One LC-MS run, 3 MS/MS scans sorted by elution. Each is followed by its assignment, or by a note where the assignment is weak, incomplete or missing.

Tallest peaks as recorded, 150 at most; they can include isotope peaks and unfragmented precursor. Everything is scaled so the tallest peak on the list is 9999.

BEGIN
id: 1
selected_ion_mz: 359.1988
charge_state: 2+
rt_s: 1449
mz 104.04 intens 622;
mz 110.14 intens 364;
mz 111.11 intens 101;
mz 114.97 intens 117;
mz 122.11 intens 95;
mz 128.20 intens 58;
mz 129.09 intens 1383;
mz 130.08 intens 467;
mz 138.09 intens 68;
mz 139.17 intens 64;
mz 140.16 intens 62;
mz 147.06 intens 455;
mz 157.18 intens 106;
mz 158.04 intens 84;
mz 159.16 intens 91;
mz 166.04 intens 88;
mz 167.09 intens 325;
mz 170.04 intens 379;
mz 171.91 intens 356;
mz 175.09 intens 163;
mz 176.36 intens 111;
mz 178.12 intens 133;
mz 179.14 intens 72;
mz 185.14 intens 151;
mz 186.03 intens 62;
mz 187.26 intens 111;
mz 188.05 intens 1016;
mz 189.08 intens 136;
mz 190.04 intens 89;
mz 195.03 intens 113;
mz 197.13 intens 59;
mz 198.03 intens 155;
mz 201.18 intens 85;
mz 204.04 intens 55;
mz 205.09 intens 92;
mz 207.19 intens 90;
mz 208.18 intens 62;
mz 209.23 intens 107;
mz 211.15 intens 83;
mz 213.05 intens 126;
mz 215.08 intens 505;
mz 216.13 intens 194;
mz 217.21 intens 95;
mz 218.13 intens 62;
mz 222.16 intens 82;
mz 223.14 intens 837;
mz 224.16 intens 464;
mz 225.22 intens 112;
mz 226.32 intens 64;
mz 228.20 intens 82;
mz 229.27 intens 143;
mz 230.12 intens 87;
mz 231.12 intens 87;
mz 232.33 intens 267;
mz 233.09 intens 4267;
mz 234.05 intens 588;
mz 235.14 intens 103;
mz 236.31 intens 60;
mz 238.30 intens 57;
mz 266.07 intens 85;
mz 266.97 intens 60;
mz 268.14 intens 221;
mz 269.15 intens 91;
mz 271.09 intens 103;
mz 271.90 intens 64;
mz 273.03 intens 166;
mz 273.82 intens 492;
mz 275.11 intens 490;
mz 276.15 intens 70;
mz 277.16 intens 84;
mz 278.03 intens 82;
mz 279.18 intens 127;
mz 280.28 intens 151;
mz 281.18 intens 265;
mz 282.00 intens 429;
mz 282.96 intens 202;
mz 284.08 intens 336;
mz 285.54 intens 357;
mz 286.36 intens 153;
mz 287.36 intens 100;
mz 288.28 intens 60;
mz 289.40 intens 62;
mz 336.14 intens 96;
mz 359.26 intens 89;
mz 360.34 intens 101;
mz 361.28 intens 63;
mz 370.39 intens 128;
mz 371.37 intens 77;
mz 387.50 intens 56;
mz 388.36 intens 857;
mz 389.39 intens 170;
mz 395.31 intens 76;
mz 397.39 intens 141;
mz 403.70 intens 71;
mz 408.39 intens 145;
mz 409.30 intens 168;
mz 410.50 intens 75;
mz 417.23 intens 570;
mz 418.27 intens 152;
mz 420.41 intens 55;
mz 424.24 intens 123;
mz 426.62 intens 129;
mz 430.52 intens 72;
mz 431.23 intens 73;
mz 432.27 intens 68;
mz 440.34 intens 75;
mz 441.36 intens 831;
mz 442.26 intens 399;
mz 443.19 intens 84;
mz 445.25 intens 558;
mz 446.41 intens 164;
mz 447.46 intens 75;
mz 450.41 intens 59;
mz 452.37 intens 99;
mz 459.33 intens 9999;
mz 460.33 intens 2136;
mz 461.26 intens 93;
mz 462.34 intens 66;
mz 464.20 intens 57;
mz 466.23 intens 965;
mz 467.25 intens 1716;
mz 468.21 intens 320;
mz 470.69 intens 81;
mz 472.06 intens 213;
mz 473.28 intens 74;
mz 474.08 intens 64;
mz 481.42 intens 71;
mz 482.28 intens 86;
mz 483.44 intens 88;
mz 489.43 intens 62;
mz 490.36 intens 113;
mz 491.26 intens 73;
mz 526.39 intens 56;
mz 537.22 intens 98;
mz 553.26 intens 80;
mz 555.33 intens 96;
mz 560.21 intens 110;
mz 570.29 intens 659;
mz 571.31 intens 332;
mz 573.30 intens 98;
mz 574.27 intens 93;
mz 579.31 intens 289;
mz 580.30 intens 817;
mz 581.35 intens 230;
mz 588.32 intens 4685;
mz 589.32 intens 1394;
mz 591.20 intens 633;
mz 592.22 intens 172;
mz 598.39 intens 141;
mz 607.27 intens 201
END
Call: no confident match

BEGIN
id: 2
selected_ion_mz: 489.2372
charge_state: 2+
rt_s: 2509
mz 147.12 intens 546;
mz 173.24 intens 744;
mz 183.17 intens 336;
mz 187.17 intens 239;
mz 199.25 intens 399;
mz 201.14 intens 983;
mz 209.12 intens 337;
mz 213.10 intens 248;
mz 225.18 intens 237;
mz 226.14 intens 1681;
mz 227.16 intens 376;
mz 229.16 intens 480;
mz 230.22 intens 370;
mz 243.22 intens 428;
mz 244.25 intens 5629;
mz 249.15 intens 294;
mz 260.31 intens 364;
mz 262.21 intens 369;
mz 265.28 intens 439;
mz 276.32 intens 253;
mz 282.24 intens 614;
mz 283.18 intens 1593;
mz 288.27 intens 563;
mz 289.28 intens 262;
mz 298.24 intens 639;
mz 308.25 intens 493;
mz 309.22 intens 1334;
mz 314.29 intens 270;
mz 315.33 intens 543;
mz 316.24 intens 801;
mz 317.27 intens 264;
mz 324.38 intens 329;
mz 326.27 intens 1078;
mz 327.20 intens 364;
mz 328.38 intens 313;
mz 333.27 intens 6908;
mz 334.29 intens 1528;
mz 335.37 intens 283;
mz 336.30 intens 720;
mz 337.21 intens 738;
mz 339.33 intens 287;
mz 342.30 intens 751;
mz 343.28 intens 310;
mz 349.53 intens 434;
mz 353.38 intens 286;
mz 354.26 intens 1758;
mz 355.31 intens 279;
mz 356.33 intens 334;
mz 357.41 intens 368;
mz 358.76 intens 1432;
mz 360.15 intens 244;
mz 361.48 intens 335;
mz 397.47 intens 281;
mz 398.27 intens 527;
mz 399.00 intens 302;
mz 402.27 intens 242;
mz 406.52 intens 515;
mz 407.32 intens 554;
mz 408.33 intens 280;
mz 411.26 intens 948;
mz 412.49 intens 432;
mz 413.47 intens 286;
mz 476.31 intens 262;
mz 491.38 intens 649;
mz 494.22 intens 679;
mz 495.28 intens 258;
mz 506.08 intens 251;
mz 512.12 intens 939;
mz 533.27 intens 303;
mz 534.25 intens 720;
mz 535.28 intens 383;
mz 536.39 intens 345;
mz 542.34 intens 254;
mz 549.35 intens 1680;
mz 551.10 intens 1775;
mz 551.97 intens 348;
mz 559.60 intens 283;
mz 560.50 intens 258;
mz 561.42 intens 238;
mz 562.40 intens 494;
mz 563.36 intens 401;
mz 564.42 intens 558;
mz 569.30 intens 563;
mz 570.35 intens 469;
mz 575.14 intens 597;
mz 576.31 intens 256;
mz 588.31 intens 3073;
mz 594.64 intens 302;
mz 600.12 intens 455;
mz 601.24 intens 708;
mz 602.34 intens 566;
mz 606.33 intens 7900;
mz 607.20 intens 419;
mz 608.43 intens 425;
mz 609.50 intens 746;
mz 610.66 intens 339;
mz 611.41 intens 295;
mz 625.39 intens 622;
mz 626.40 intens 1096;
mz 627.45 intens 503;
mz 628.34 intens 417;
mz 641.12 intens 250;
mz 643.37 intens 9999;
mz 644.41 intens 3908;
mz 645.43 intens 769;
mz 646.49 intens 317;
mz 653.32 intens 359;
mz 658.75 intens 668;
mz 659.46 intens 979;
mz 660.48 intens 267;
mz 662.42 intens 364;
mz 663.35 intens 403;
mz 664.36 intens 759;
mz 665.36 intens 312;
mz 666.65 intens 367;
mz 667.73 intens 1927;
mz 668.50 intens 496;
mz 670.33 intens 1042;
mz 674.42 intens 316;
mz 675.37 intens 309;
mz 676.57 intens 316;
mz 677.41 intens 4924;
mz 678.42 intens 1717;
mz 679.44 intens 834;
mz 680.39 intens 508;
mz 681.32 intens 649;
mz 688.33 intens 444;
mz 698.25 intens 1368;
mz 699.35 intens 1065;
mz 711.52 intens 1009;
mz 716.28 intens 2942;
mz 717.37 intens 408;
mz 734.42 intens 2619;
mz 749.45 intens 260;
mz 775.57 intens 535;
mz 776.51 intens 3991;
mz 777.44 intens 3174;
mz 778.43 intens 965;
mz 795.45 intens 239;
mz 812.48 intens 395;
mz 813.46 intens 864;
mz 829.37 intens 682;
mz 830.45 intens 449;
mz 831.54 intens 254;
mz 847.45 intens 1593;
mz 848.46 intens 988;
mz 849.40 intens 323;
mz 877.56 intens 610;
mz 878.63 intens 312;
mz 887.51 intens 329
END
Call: ENGAGTGFPK
P(correct): 0.95
Could also be: -
Explained intensity: 27%
Bonds covered: 7 of 9
Protein's organism: Bdellovibrio bacteriovorus
Residues whose order the peaks leave open: T6-F8
Assignments: 147.12 y1; 226.14 b2-H2O; 244.25 y2; 283.18 b3-H2O; 354.26 b4-H2O; 411.26 b5-H2O; 549.35 y5; 569.30 b7-H2O; 606.33 y6; 607.20 y6 M+1; 677.41 y7; 678.42 y7 M+1; 716.28 b8-H2O; 734.42 y8; 813.46 b9-H2O; 848.46 y9; 849.40 y9 M+1

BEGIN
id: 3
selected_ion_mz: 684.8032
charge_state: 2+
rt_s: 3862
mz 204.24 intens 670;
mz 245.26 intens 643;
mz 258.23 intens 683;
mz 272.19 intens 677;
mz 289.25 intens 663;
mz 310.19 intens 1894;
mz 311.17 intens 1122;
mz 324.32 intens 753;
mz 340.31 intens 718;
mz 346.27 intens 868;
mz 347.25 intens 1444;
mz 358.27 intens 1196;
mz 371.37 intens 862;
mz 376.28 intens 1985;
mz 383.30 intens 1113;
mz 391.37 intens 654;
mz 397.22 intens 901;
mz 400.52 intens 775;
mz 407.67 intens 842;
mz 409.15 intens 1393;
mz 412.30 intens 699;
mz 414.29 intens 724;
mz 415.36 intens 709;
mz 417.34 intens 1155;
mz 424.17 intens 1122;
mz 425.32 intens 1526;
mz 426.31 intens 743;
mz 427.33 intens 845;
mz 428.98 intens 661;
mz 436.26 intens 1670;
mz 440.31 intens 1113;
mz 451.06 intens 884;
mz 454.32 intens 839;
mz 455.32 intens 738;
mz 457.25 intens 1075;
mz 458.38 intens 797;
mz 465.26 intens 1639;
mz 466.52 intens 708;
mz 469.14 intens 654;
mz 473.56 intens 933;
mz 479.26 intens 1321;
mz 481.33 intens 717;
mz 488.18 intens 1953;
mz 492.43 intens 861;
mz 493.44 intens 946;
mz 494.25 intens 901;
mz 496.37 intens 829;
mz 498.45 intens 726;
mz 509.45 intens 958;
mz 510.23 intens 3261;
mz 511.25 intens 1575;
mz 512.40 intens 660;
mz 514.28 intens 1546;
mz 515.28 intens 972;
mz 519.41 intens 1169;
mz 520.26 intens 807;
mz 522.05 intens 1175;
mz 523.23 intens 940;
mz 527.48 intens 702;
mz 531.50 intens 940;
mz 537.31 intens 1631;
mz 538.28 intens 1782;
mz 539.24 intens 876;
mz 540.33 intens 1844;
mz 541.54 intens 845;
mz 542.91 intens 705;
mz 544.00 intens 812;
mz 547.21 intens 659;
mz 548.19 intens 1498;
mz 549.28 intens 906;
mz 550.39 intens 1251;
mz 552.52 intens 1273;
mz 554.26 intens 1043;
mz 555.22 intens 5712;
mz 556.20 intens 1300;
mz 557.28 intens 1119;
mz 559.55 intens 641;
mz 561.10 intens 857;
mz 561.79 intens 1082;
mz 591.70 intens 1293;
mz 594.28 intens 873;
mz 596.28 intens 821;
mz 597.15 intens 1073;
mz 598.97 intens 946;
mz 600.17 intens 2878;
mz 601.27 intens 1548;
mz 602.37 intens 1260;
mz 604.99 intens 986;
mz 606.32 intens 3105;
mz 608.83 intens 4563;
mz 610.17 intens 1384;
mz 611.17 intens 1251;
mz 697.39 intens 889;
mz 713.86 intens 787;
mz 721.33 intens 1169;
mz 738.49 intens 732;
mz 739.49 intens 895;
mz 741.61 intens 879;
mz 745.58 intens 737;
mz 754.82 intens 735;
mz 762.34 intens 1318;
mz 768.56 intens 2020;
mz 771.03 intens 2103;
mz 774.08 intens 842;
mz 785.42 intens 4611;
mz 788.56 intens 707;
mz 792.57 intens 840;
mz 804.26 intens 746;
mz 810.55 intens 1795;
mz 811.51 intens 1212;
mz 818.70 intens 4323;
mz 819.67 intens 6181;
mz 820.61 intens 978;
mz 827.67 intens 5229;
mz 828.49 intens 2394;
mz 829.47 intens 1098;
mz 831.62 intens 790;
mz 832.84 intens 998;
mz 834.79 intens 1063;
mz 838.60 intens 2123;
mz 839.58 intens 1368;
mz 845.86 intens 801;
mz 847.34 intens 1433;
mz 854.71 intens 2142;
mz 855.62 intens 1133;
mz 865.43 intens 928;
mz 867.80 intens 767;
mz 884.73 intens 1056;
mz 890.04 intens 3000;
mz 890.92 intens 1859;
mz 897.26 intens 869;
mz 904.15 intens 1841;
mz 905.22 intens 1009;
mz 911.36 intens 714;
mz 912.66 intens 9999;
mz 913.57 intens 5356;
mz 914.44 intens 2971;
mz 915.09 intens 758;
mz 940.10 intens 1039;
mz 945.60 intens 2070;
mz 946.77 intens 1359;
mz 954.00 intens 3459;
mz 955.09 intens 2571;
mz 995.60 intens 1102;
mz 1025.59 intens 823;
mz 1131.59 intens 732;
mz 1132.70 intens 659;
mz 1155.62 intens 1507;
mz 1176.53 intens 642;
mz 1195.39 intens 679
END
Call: unknown

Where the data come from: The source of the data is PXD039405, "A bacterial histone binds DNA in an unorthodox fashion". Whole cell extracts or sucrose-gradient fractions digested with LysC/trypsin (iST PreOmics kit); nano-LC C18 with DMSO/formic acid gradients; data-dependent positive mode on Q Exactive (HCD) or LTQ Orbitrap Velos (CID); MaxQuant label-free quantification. Experimental condition: organism: Bdellovibrio bacteriovorus; material: cells; extract: sucrose gradient top fraction (soluble cytosolic proteins); method: LTQ Orbitrap Velos, CID, 120 min stepped gradient. Protein digestion was performed with trypsin. These are CID spectra. Fragment tolerance: 0.5 m/z.